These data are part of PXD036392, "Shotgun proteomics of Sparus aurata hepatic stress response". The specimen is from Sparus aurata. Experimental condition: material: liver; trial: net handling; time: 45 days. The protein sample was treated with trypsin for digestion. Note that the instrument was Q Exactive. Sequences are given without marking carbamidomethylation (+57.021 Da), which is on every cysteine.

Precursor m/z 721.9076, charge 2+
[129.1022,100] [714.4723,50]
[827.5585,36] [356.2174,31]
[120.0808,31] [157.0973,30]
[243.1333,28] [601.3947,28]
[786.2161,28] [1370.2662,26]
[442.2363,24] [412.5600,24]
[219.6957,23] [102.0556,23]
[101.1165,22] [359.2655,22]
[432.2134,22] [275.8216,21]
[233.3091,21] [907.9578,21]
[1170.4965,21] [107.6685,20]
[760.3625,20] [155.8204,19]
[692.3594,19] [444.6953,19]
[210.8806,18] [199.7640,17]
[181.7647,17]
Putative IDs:
* GVDENTIIEILVK - fairly confident, 90%
Modified residues: none
Theoretical neutral mass: 1441.8028 Da
Ions assigned:
mz,ion
359.2655,y3
601.3947,y5
714.4723,y6
827.5585,y7
157.0973,b2
129.1022,a2
356.2174,internal IIE
102.0556,imm E